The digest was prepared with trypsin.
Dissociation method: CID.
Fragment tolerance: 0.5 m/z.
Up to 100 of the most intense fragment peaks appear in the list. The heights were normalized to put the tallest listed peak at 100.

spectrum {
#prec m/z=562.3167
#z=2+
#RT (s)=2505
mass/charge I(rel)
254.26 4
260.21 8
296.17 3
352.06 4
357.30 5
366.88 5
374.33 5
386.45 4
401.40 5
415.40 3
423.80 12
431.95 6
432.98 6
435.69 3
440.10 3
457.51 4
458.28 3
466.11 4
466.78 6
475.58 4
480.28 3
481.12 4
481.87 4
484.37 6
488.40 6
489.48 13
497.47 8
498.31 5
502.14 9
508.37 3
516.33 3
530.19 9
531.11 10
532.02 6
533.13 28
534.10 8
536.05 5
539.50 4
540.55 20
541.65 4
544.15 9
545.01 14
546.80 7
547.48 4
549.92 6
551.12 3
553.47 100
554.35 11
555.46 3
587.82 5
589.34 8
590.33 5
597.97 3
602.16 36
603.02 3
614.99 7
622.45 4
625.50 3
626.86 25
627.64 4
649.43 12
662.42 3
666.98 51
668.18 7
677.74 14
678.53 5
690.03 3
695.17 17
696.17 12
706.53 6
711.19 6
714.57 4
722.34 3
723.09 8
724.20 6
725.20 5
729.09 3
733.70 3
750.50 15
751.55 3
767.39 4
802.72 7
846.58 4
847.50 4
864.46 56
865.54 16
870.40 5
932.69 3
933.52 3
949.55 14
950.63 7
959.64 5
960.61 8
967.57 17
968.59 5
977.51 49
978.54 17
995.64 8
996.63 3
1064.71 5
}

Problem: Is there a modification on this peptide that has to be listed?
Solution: Negative.

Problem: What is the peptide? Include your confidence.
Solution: RPFTFTNLK (0.99)

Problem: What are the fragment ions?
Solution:
| m/z | ion |
|---|---|
| 260.21 | y2 |
| 374.33 | y3 |
| 622.45 | y5 |
| 870.40 | y7 |
| 967.57 | y8 |
| 254.26 | b2 |
| 649.43 | b5 |
| 750.50 | b6 |
| 864.46 | b7 |
| 977.51 | b8 |
| 489.48 | b8++ |
| 847.50 | b7-NH3 |
| 960.61 | b8-NH3 |
| 949.55 | y8-H2O or a8 |
| 553.47 | parent-H2O++ |
| 751.55 | b6 iso1 |
| 865.54 | b7 iso1 |
| 968.59 | y8 iso1 |
| 978.54 | b8 iso1 |

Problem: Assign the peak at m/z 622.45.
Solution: Ion y5 is the peak at m/z 622.45: the last 5 residues (FTNLK), charge 1+.

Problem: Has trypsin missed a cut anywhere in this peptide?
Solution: None were missed.

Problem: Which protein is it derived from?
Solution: Urease accessory protein UreG (ureG, A6QJD3), residues 174 to 182.